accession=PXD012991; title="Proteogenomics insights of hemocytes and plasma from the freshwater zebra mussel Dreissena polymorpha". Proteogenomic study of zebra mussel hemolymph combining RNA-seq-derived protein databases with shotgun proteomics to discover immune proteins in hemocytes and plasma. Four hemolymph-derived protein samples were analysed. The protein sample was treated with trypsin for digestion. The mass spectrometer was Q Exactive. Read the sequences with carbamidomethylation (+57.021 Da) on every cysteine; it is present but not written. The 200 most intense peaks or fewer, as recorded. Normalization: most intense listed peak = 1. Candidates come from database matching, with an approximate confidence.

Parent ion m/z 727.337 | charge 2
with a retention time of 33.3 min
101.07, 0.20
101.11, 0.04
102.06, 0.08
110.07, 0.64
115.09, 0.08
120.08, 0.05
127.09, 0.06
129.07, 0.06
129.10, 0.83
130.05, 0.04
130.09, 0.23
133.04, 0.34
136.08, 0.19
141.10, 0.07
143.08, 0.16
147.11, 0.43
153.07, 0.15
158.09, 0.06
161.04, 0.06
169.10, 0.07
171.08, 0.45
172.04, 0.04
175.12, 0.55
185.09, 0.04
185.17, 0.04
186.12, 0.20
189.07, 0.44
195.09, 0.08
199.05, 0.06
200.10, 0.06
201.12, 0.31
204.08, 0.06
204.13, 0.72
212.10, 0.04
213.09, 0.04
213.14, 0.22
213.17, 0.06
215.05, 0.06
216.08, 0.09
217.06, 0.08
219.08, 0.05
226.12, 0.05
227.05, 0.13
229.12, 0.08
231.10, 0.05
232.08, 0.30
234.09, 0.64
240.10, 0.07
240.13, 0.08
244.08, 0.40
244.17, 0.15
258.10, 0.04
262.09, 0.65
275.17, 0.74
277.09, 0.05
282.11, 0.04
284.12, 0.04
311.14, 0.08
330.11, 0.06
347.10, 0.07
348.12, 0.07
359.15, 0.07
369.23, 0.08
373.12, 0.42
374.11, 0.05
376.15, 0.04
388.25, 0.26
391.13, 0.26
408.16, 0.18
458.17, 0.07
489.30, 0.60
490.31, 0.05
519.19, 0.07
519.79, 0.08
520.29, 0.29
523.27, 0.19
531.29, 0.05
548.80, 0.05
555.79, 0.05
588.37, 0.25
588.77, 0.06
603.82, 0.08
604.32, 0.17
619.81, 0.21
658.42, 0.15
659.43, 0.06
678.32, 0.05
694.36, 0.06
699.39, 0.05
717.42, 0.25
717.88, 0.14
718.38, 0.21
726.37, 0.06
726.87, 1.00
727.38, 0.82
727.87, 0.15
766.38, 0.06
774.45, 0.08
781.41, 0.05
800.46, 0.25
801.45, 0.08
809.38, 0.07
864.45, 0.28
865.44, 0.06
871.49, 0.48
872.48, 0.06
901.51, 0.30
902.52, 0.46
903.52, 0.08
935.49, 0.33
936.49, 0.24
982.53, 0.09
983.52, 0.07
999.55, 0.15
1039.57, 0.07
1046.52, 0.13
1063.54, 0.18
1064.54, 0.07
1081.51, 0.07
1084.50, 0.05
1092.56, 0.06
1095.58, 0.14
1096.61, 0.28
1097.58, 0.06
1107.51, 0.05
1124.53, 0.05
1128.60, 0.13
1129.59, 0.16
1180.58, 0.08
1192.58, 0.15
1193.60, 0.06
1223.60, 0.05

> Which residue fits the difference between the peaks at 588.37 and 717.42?
With a residue mass of 129.04, glutamate (E) matches the gap of 129.05.

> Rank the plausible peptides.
{"CTEQAM[Oxidation]EVTLAGK": 0.99}

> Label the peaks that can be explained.
  147.11 y1+
  204.13 y2+
  275.17 y3+
  388.25 y4+
  489.30 y5+
  588.37 y6+
  717.42 y7+
  864.45 y8+
  935.49 y9+
  1063.54 y10+
  1192.58 y11+
  262.09 b2+
  391.13 b3+
  519.19 b4+
  129.10 y1-H2O+
  130.09 y1-NH3+
  186.12 y2-H2O+
  699.39 y7-H2O+
  871.49 y9-CH4SO+
  999.55 y10-CH4SO+
  1046.52 y10-NH3+
  523.27 y10-H2O++
  244.08 b2-H2O+
  373.12 b3-H2O+
  133.04 a1+
  234.09 a2+
  330.11 internal AM[Oxidation]E-H2O
  348.12 internal AM[Oxidation]E
  376.15 internal M[Oxidation]EV
  101.07 immonium Q
  101.11 immonium K
  102.06 immonium E
  490.31 y5+ iso1
  865.44 y8+ iso1
  936.49 y9+ iso1
  1064.54 y10+ iso1

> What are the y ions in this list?
y1, y2, y3, y4, y5, y6, y7, y8, y9, y10 and y11.

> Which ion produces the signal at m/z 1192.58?
m/z: 1192.58 | Ion: y11+ | Description: the last 11 residues (EQAMEVTLAGK), charge 1+

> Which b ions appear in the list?
b2, b3 and b4.

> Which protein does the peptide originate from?
Uncharacterized protein (DPMN_145644, A0A9D4J1D9), residues 383 to 395.